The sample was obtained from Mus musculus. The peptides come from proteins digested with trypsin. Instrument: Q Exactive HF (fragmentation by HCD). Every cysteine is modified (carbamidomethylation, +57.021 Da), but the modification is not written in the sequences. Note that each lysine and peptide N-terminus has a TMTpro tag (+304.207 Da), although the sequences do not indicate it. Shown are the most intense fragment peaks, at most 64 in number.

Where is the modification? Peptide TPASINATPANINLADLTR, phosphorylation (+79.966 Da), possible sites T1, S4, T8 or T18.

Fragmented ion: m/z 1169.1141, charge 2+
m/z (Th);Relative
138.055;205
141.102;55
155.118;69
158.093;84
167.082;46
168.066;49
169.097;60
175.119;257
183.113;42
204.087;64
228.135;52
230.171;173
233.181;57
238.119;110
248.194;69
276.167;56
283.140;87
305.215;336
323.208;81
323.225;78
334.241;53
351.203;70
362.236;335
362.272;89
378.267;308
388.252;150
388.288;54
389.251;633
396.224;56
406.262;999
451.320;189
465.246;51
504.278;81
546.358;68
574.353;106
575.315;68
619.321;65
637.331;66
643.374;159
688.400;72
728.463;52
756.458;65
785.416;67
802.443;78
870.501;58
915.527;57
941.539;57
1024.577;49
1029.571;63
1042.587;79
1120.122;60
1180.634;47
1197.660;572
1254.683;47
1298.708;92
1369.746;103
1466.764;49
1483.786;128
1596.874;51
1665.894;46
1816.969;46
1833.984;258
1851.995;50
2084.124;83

Supporting ion data: b1 at 406.262 and b3 at 574.353. Fit: S4, not T1. The evidence from y12 at 1298.708, y13 at 1369.746 and y14 at 1483.786 fits S4 and not T8. Supporting ion data: y3 at 389.251, y11 at 1197.660 and y14 at 1483.786. Fit: S4, not T18. The modification sits at S4, so the peptide is TPAS[+79.9663]INATPANINLADLTR.

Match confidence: confident
Peaks accounted for: 141.102 int(PA-CO) | 158.093 y1-NH3 | 169.097 int(PA) | 175.119 y1 | 228.135 int(IN) | 276.167 y2 | 283.140 int(PAN) | 305.215 tag ion | 378.267 a1 | 389.251 y3 | 396.224 int(PANI) | 406.262 b1 | 504.278 y4 | 546.358 a3 | 574.353 b3 | 575.315 y5 | 643.374 b4-H3PO4 | 688.400 y6 | 756.458 b5-H3PO4 | 785.416 y7-NH3 | 802.443 y7 | 870.501 b6-H3PO4 | 915.527 y8 | 941.539 b7-H3PO4 | 1029.571 y9 | 1042.587 b8-H3PO4 | 1120.122 p-H3PO4(2+) | 1180.634 y11-NH3 | 1197.660 y11 | 1298.708 y12 | 1369.746 y13 | 1466.764 y14-NH3 | 1483.786 y14 | 1596.874 y15 | 1665.894 y16-H3PO4 | 1833.984 y18-H3PO4